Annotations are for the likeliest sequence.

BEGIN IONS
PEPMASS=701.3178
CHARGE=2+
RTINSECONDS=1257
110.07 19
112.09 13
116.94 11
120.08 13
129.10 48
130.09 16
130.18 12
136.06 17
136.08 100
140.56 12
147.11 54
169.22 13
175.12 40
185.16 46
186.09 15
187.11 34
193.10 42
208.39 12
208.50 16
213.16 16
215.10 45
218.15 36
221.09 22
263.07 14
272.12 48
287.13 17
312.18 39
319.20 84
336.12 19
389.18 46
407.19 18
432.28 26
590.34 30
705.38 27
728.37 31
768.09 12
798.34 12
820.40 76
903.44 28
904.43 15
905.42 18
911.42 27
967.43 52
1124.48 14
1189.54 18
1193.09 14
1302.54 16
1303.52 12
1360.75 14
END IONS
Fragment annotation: y1+ +K 147.11; y2+ +A 218.15; y3+ +T 319.20; y4+ +I 432.28; y6+ +SA 590.34; y7+ +D 705.38; y8+ +D 820.40; y9+ +M(ox) 967.43; y12+ +DGY 1302.54; b2+ +VD 215.10; b3+ +G 272.12; y1-H2O+ 129.10; y1-NH3+ 130.09; y9-CH4SO+ 903.44; a2+ 187.11; int(GY-CO) 193.10; int(GY) 221.09; int(M(ox)D) 263.07; int(DGY) 336.12; Y immonium 136.08
Top candidate: VDGYM(ox)DDSAITAK
Match confidence: firm
Mods: oxidation on M5
Formula: C58H92N14O24S
Theoretical neutral mass: 1400.6130 Da
Precursor error: +5.8 ppm
Explained intensity: 59%
Backbone bonds with an ion: 11 of 12
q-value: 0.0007

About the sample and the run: Digestion was done with trypsin. Fragment spectra were generated by HCD and measured on Q Exactive.